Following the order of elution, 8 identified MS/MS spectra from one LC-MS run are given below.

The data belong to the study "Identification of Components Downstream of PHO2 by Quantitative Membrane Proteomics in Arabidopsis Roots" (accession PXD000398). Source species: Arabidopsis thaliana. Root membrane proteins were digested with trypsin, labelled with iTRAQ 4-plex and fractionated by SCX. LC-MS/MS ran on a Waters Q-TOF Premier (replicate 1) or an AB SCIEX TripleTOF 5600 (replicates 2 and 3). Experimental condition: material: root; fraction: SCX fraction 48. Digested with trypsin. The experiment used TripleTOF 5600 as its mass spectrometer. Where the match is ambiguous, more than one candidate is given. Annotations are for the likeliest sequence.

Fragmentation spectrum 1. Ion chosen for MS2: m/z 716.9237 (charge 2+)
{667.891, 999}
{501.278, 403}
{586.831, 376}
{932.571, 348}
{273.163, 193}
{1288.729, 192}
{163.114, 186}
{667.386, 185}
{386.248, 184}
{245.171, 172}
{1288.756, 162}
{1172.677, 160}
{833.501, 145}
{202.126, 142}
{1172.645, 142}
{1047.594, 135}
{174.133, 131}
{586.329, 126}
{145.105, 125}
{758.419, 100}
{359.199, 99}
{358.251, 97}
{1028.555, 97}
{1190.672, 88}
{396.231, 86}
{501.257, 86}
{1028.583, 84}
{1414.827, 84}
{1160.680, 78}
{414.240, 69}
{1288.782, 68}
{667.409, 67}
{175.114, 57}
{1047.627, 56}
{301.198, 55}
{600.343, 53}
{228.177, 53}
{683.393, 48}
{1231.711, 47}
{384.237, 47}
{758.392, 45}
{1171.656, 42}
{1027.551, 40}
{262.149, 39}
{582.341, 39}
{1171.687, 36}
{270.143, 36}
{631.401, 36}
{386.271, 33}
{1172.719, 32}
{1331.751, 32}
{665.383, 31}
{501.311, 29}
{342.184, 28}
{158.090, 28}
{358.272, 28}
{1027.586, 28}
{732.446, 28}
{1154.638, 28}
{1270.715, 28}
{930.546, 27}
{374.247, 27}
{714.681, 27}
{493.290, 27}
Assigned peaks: y2 at 262.149, y3 at 359.199, y4 at 631.401, y5 at 732.446, y6 at 833.501, y7 at 932.571, y8 at 1047.594, y9 at 1160.680, y10 at 1231.711, b2 at 273.163, b3 at 386.248, b4 at 501.278, b5 at 600.343, b9 at 1171.687, y1-NH3 at 158.090, b5-H2O at 582.341, b6-H2O at 683.393, a1 at 174.133, a2 at 245.171, a3 at 358.251
Suggested sequence: [iTRAQ4plex]-GALDVTTK[iTRAQ4plex]PSR
Reliability: high, 99%
Mods: an iTRAQ 4-plex tag on the N-terminus and an iTRAQ 4-plex tag on K8
Molecular formula: C56[13C]6H109N17[15N]2O19
Calculated mass: 1431.8289 Da
Stretches of unproven order: S10-R11

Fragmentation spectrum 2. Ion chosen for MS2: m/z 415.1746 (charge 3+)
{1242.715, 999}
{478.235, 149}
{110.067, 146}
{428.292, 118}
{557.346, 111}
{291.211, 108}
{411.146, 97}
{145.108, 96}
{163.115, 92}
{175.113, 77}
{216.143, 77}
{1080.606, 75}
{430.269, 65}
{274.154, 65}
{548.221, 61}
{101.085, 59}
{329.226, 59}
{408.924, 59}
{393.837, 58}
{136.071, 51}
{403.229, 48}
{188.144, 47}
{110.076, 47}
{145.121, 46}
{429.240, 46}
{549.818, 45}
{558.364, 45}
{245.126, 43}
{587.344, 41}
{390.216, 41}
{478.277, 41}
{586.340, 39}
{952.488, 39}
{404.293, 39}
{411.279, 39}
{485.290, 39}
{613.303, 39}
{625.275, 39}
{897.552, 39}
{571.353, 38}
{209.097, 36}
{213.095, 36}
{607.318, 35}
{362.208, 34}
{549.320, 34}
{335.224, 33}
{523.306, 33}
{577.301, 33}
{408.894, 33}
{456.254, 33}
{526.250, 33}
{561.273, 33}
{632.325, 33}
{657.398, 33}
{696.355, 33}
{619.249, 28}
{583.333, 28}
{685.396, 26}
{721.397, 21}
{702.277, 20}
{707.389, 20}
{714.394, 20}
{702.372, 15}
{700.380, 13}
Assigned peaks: y3 at 411.146, y5 at 619.249, b1 at 216.143, b3 at 478.235, b4 at 625.275, y2-NH3 at 245.126, y6-CH4SO at 702.277, b4-CH4SO at 561.273, a2 at 335.224, whole tag at 145.108
Suggested sequence: [iTRAQ4plex]-AFDM[Oxidation]AHC[Methylthio]SR
Reliability: fairly high, 90%
Mods: an iTRAQ 4-plex tag on the N-terminus, oxidation on M4 and methylthio (MMTS) blocking on C7
Molecular formula: C47[13C]3H78N15[15N]O15S3
Calculated mass: 1242.5066 Da
Stretches of unproven order: F2-D3, A5-H6, C7-R9

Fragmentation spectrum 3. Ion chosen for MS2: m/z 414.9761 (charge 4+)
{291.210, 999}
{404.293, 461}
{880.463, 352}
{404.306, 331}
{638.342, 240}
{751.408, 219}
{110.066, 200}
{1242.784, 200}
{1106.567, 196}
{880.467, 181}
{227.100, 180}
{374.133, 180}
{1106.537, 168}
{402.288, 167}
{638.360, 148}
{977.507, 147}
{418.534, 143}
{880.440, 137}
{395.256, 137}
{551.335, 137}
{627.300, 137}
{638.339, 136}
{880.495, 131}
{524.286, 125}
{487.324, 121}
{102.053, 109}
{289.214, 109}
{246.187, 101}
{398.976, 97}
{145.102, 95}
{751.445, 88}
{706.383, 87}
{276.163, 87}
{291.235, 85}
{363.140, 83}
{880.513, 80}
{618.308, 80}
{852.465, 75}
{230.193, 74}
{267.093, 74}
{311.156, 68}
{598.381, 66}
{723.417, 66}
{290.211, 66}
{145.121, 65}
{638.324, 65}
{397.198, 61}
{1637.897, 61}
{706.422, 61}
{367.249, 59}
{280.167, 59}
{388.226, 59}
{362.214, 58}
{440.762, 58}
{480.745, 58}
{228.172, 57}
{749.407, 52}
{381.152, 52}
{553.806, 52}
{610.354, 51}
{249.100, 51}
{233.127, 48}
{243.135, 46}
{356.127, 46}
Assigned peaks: y1 at 291.210, y2 at 404.293, y3 at 551.335, b2 at 395.256, b3 at 524.286, b4 at 638.339, b5 at 751.408, b6 at 880.463, b7 at 977.507, b8 at 1106.567, b9^2 at 627.300, b4-NH3^2 at 311.156, b7-NH3^2 at 480.745, a6 at 852.465, precursor-CH4SO^4 at 398.976, internal HEN-H2O at 363.140, internal HEN at 381.152
Suggested sequence: [iTRAQ4plex]-IHENLEPEM[Oxidation]IK[iTRAQ4plex]
Reliability: high, 99%
Mods: an iTRAQ 4-plex tag on the N-terminus, oxidation on M9 and an iTRAQ 4-plex tag on K11
Molecular formula: C67[13C]6H121N17[15N]2O22S
Calculated mass: 1655.8796 Da
Protein: Cellulose synthase-like protein E1 (CSLE1, Q8VZK9)
Stretches of unproven order: I1-H2

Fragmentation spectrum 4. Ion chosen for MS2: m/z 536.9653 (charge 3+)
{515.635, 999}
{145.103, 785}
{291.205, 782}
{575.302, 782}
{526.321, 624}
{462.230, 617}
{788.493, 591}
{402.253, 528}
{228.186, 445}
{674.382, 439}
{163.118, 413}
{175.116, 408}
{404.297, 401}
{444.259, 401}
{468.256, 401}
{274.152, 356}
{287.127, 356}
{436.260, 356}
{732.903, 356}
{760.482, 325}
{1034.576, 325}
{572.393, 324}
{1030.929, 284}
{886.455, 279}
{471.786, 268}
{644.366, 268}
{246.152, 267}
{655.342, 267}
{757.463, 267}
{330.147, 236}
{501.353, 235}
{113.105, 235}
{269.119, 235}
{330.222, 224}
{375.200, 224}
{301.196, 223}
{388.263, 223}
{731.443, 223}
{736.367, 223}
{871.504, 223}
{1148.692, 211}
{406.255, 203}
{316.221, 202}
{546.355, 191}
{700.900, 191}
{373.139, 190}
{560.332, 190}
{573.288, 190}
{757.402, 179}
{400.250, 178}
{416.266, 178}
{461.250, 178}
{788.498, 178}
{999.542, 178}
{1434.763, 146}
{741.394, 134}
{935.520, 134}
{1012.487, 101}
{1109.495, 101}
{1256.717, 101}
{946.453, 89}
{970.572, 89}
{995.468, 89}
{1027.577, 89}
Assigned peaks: y1 at 175.116, y3 at 375.200, y4 at 462.230, y6 at 674.382, b1 at 274.152, b2 at 546.355, b3^2 at 330.222, b5 at 935.520, b5^2 at 468.256, b6 at 1034.576, b10 at 1434.763, y9-CH4SO at 999.542, b9-H2O^2 at 644.366, precursor-CH4SO^3 at 515.635
Suggested sequence: [iTRAQ4plex]-EK[iTRAQ4plex]IEM[Oxidation]VLSAER
Reliability: high, 99%
Mods: an iTRAQ 4-plex tag on the N-terminus, an iTRAQ 4-plex tag on K2 and oxidation on M5
Molecular formula: C63[13C]6H121N17[15N]2O22S
Calculated mass: 1607.8796 Da
Protein: Probable disease resistance protein At5g45510 (At5g45510, Q8VZC7)
Stretches of unproven order: E4-M5, A9-E10

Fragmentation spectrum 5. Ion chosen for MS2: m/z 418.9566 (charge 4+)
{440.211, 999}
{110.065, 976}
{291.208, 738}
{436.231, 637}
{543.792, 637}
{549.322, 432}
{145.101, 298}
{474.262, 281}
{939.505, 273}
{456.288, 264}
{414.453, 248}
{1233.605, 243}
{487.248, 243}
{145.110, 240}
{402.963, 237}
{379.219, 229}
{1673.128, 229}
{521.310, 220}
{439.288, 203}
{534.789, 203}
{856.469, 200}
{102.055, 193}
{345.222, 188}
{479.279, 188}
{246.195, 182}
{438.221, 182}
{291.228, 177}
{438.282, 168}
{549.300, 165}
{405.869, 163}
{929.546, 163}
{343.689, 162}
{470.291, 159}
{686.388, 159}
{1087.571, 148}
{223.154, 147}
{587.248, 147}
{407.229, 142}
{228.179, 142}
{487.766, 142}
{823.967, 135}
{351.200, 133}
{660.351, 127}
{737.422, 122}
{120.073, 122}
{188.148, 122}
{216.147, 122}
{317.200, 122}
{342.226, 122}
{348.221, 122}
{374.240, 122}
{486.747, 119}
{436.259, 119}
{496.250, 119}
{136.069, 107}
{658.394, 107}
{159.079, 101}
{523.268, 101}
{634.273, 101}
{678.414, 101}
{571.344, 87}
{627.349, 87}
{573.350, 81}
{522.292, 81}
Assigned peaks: y2 at 440.211, y3 at 587.248, b1 at 216.147, b3 at 436.231, b4 at 549.322, b5 at 686.388, b5^2 at 343.689, b7 at 856.469, b9^2 at 543.792, b10 at 1233.605, b8-H2O at 939.505, b9-H2O^2 at 534.789, precursor-H2O^4 at 414.453, immonium E at 102.055, whole tag at 145.110
Suggested sequence: [iTRAQ4plex]-AYGIHLGTEM[Oxidation]C[Methylthio]K[iTRAQ4plex]
Reliability: high, 99%
Mods: an iTRAQ 4-plex tag on the N-terminus, oxidation on M10, methylthio (MMTS) blocking on C11 and an iTRAQ 4-plex tag on K12
Molecular formula: C66[13C]6H117N17[15N]2O20S3
Calculated mass: 1671.8026 Da
Stretches of unproven order: Y2-G3, L6-G7, T8-E9, C11-K12

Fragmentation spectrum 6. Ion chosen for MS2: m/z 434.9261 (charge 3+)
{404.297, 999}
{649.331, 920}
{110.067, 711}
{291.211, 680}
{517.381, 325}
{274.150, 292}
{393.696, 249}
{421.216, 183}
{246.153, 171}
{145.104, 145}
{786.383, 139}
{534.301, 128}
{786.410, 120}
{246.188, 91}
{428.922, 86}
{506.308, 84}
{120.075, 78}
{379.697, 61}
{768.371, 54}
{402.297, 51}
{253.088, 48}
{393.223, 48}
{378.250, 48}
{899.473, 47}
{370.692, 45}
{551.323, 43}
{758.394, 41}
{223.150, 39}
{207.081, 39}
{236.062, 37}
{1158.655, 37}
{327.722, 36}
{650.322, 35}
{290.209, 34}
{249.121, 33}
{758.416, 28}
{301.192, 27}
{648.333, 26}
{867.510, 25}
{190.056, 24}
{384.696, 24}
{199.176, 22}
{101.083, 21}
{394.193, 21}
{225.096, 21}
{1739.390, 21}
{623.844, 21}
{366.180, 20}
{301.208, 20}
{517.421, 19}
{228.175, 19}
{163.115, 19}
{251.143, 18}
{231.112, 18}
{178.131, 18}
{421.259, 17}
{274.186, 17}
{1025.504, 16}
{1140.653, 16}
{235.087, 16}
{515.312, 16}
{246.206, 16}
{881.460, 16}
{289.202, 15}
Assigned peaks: y1 at 291.211, y2 at 404.297, y3 at 517.381, y4^2 at 327.722, y7^2 at 515.312, b1 at 274.150, b2 at 421.216, b3 at 534.301, b4 at 649.331, b5 at 786.383, b5^2 at 393.696, b6 at 899.473, y1-NH3 at 274.186, b5-H2O at 768.371, b5-H2O^2 at 384.696, b6-H2O at 881.460, a1 at 246.153, a2 at 393.223, a3 at 506.308, a5 at 758.394, precursor-H2O^3 at 428.922
Suggested sequence: [iTRAQ4plex]-EFLDHIIK[iTRAQ4plex]
Reliability: high, 99%
Mods: an iTRAQ 4-plex tag on the N-terminus and an iTRAQ 4-plex tag on K8
Molecular formula: C56[13C]6H99N13[15N]2O15
Calculated mass: 1301.7587 Da
Stretches of unproven order: none

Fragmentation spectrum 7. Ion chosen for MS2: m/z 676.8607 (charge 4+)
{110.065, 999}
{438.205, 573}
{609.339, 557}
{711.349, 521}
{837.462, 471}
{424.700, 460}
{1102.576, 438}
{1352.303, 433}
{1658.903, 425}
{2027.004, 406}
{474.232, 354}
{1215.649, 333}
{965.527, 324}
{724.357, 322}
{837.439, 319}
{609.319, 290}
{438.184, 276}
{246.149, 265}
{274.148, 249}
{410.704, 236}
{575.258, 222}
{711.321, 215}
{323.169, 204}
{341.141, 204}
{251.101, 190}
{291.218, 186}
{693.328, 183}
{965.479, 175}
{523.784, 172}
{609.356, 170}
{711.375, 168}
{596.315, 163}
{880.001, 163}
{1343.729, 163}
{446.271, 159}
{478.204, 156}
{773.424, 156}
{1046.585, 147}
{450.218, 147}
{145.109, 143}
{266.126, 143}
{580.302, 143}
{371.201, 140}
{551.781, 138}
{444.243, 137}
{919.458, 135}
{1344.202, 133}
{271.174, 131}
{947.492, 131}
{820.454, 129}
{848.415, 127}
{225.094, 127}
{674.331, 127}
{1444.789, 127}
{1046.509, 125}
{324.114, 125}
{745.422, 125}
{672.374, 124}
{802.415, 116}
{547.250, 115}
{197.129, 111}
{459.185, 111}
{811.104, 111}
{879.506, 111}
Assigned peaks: y4 at 446.271, y5 at 609.339, y6 at 724.357, y7 at 837.439, y9 at 1102.576, y9^2 at 551.781, y10 at 1215.649, y12 at 1343.729, y15 at 1658.903, y22^3 at 811.104, b1 at 274.148, b2 at 371.201, b4 at 596.315, b5 at 711.349, b6 at 848.415, b6^2 at 424.700, b7^2 at 474.232, y2-NH3 at 271.174, y8-H2O at 947.492, b5-H2O at 693.328, internal PPQ at 323.169, internal PQDH at 478.204, internal PPQDH at 575.258, whole tag at 145.109
Suggested sequence: [iTRAQ4plex]-EPPQDHVVLTTGALHQIDYASLR
Reliability: high, 99%
Mods: an iTRAQ 4-plex tag on the N-terminus
Molecular formula: C117[13C]3H190N33[15N]O37
Calculated mass: 2703.4102 Da
Stretches of unproven order: P3-Q4, L9-T11, G12-A13, H15-Q16, A20-R23

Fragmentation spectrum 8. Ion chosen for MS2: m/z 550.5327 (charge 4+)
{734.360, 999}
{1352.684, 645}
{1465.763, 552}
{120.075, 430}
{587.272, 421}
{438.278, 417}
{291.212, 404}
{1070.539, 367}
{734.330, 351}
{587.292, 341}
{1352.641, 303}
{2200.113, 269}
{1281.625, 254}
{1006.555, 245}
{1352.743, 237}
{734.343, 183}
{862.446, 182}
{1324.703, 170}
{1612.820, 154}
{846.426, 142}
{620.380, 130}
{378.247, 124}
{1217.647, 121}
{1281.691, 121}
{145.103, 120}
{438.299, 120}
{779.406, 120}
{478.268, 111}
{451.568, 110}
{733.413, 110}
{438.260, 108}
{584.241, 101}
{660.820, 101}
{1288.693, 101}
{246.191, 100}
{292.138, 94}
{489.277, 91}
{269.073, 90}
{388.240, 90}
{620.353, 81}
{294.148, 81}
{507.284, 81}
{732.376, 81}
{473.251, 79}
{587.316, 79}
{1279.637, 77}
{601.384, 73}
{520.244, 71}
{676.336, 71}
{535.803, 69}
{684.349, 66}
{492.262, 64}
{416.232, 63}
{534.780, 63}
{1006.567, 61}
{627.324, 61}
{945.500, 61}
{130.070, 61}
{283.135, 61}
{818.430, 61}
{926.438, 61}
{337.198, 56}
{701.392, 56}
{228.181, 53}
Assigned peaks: y1 at 291.212, y2 at 438.278, y3 at 587.272, y3^2 at 294.148, y4 at 734.343, b1 at 292.138, b3 at 584.241, b5^2 at 478.268, b6 at 1070.539, b8 at 1281.625, b9 at 1352.684, b10 at 1465.763, b11 at 1612.820
Suggested sequence: [iTRAQ4plex]-M[Oxidation]YEVK[iTRAQ4plex]DPNAIFC[Methylthio]FK[iTRAQ4plex]
Reliability: high, 99%
Mods: an iTRAQ 4-plex tag on the N-terminus, oxidation on M1, an iTRAQ 4-plex tag on K5, methylthio (MMTS) blocking on C12 and an iTRAQ 4-plex tag on K14
Molecular formula: C92[13C]9H155N20[15N]3O25S3
Calculated mass: 2198.0940 Da
Stretches of unproven order: Y2-E3, V4-K5, P7-N8